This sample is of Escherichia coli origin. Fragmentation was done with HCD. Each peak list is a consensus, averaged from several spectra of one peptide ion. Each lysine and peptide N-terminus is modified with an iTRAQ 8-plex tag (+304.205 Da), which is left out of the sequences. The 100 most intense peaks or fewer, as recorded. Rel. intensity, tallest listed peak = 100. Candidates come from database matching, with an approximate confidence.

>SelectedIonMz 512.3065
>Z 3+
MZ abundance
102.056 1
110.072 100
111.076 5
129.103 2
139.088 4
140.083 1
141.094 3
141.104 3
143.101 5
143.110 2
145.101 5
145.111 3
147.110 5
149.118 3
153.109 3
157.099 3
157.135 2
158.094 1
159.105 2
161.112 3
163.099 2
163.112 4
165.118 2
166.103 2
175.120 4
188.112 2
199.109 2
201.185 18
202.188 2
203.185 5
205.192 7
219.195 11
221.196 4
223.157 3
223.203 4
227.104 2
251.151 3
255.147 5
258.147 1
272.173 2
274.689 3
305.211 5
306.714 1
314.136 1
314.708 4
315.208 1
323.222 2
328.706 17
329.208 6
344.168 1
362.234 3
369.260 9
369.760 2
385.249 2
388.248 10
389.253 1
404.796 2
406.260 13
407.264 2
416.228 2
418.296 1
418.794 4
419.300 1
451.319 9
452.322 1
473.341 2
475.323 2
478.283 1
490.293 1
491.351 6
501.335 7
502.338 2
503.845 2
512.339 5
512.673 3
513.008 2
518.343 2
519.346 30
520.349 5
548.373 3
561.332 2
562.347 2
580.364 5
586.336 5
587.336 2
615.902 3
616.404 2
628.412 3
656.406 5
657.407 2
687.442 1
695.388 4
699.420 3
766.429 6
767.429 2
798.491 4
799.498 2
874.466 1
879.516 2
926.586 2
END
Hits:
#1 TLHLADEK: confident, 99%
Formula: C54[13C]14H115N17[15N]2O20
Calculated monoisotopic mass: 1533.8976 Da
Matched intensity: 53%
Backbone bonds with an ion: 7 of 7
Protein: Erythronate-4-phosphate dehydrogenase (pdxB, P05459)
Organism: Escherichia coli
Matched peaks: y1 at 451.319 | y2 at 580.364 | y3 at 695.388 | y4 at 766.429 | y5 at 879.516 | b1 at 406.260 | b2 at 519.346 | b3 at 656.406 | b3++ at 328.706 | b4++ at 385.249 | b6++ at 478.283 | y2-H2O at 562.347 | b2-H2O at 501.335 | a2 at 491.351 | a3 at 628.412 | LH-CO internal at 223.157 | LH internal at 251.151 | imm(E) at 102.056 | imm(H) at 110.072 | tag ion at 305.211 | imm(H) M+1 at 111.076 | b3++ M+1 at 329.208 | b1 M+1 at 407.264 | y1 M+1 at 452.322 | b2-H2O M+1 at 502.338 | b2 M+1 at 520.349 | b3 M+1 at 657.407 | y4 M+1 at 767.429